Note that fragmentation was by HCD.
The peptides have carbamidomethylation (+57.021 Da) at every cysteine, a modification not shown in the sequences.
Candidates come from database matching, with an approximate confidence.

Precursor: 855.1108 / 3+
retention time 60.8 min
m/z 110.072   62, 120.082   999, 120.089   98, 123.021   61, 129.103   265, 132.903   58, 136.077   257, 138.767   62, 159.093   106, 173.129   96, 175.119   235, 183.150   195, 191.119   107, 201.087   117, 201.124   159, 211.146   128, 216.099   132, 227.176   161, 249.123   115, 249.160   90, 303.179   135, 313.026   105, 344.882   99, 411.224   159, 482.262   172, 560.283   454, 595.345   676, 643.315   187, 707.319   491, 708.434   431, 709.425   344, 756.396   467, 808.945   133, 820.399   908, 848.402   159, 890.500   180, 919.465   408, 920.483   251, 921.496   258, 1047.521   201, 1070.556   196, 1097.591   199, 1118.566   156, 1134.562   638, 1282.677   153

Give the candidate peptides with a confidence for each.
PLAEALLSGSLETFSQVLM[Oxidation]EQQR (confidence 99%)

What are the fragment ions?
[(120.082, "imm. F"), (173.129, "LS-28 internal"), (175.119, "y1"), (183.150, "a2"), (201.087, "AE internal"), (201.124, "LS internal"), (211.146, "b2"), (216.099, "SQ internal"), (227.176, "LL internal"), (249.123, "TF internal"), (303.179, "y2"), (411.224, "b4"), (482.262, "b5"), (560.283, "y4"), (595.345, "b6"), (643.315, "y5-64"), (707.319, "y5"), (708.434, "b7"), (820.399, "y6"), (919.465, "y7"), (921.496, "b10-18"), (1047.521, "y8"), (1070.556, "y9-64"), (1134.562, "y9"), (1282.677, "b13")]

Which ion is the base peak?
m/z 120.082 represents imm. F, namely the immonium ion of phenylalanine.

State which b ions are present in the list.
b2, b4, b5, b6, b7 and b13.